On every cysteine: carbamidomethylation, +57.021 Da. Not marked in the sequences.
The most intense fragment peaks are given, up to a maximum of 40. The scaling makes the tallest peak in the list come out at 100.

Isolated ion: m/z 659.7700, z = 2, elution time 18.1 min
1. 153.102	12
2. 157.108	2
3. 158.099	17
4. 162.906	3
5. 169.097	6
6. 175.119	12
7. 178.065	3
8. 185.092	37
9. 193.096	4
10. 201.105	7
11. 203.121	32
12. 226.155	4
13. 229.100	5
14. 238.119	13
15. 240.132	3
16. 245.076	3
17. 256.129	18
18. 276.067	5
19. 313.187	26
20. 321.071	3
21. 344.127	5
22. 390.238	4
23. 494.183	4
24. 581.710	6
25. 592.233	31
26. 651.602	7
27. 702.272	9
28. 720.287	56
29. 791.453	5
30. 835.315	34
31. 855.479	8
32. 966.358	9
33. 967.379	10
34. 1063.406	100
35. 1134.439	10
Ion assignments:
- y1 +R, 175.12
- y4 +PCC, 592.23
- y5 +Q, 720.29
- y6 +D, 835.32
- y7 +M, 966.36
- y8 +P, 1063.41
- y9 +A, 1134.44
- b2 +SP, 185.09
- b3 +A, 256.13
- y1-H2O, 157.11
- b3-H2O, 238.12
- int(PA), 169.10
- int(PM-CO), 201.11
- int(PM), 229.10
- int(CC), 321.07
- int(PMD), 344.13
Peptide candidates:
1) SPAPMDQPCCR, very strong, 99%
Elemental formula: C51H83N17O18S3
Precursor mass error: -0.7 ppm
Bond coverage: 7 of 10
Measured neutral mass: 1317.525 Da
Order not shown by the fragments: S1-P2, P8-C10

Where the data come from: Sample details: organism: Carassius carassius. Enzyme: trypsin. Acquired on Q Exactive.